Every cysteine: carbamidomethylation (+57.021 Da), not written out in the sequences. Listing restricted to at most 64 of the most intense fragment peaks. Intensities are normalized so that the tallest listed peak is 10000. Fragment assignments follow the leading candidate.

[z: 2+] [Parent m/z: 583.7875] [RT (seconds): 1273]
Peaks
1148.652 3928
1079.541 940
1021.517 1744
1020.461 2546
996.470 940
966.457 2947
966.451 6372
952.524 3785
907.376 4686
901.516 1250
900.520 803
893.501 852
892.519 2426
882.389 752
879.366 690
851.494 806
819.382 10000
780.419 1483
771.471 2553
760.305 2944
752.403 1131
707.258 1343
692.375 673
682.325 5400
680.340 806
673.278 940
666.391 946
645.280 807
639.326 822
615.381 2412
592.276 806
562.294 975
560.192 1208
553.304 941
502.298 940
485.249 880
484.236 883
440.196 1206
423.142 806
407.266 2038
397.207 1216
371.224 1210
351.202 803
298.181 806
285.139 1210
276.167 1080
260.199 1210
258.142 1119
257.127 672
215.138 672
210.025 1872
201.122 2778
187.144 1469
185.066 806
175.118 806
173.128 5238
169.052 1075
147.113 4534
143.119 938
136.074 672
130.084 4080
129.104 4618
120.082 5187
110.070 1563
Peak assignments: 147.113 y1; 260.199 y2; 407.266 y3; 682.325 y5; 819.382 y6; 966.451 y7; 1079.541 y8; 201.122 b2; 485.249 b4; 645.280 b5; 760.305 b6; 907.376 b7; 1020.461 b8; 129.104 y1-H2O; 130.084 y1-NH3; 173.128 a2; 560.192 FHCD internal; 110.070 Imm-H; 120.082 Imm-F
ID: SLFHCDFLK
Estimated probability: 0.98
Alternatives: none close
PTMs: only the fixed ones
Formula: C54H79N13O14S
Theoretical neutral mass: 1165.5590 Da
Mass error: +1.2 ppm
Matched intensity: 54%

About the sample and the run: Organism: Bacillus thuringiensis. Digestion enzyme: trypsin. Measurements were performed with TripleTOF 6600 as the instrument.